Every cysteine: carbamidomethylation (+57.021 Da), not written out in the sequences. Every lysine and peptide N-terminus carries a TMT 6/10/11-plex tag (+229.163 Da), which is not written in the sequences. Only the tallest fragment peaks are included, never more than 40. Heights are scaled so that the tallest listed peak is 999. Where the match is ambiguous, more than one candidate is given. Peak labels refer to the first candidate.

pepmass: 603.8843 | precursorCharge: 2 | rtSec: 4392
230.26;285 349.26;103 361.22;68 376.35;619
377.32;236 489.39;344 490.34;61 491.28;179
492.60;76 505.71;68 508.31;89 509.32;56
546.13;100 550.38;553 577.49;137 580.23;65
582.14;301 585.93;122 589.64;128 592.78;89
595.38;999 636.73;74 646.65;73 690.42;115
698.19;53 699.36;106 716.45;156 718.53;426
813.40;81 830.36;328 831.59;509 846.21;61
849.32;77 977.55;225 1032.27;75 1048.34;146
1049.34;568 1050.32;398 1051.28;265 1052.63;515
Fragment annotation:
376.35  y1 +K
830.36  y6
831.59  b6
349.26  a1
813.40  b6-H2O or y6-NH3
595.38  parent-H2O++
Assignment: FLGIGNK [0.75]
Measured neutral mass: 1205.754 Da

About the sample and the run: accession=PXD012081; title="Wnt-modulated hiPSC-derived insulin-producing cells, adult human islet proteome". The sample analysed here came from Homo sapiens. The sample: run type: fraction series; material: hiPSC-derived pancreatic endocrine cells and adult pancreatic islets (mixed in TMT pool); extract: basic pH reversed-phase peptide fraction. The enzyme used for digestion was trypsin. Precursors were fragmented using CID; instrument: Orbitrap Fusion. Fragment masses are of low resolution, good to about 0.5 m/z.